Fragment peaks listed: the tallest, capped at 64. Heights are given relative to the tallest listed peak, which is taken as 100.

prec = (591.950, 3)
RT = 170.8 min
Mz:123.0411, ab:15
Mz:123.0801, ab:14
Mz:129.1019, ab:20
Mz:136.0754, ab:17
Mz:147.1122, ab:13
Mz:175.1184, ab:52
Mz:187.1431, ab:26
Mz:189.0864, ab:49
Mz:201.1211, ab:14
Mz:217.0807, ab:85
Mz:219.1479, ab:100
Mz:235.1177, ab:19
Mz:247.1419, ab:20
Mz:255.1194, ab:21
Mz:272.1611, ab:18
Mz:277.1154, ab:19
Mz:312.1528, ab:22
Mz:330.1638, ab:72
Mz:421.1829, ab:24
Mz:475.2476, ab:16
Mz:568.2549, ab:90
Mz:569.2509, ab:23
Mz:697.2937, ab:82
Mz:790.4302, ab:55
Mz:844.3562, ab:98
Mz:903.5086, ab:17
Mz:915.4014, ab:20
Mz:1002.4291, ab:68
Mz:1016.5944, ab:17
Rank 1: SELSEILSAFEFMDR [99%]
Molecular formula: C78H120N18O27S | Calculated monoisotopic mass: 1772.8291 Da | Intensity explained: 65% | Bonds covered: 9 of 14 | Measured neutral mass: 1772.828 Da | Order not fixed by the main ion series: S1-E2, S4-L7, M13-D14
Annotation:
Mz:123.0411, ab:15, ion:unassigned
Mz:123.0801, ab:14, ion:unassigned
Mz:129.1019, ab:20, ion:unassigned
Mz:136.0754, ab:17, ion:unassigned
Mz:147.1122, ab:13, ion:unassigned
Mz:175.1184, ab:52, ion:y1
Mz:187.1431, ab:26, ion:unassigned
Mz:189.0864, ab:49, ion:a2
Mz:201.1211, ab:14, ion:internal-LS
Mz:217.0807, ab:85, ion:b2
Mz:219.1479, ab:100, ion:unassigned
Mz:235.1177, ab:19, ion:unassigned
Mz:247.1419, ab:20, ion:unassigned
Mz:255.1194, ab:21, ion:unassigned
Mz:272.1611, ab:18, ion:internal-LSA
Mz:277.1154, ab:19, ion:internal-FE
Mz:312.1528, ab:22, ion:b3-H2O
Mz:330.1638, ab:72, ion:b3
Mz:421.1829, ab:24, ion:y3
Mz:475.2476, ab:16, ion:unassigned
Mz:568.2549, ab:90, ion:y4
Mz:569.2509, ab:23, ion:unassigned
Mz:697.2937, ab:82, ion:y5
Mz:790.4302, ab:55, ion:unassigned
Mz:844.3562, ab:98, ion:y6
Mz:903.5086, ab:17, ion:unassigned
Mz:915.4014, ab:20, ion:y7
Mz:1002.4291, ab:68, ion:y8
Mz:1016.5944, ab:17, ion:unassigned

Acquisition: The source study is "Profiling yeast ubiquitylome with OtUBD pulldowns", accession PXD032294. Sample species: Saccharomyces cerevisiae. Conditions of this sample: material: whole cell lysate, affinity pulldown eluate; medium: YPD; time: mid-exponential phase. Cleavage enzyme: trypsin. MS used: Q Exactive.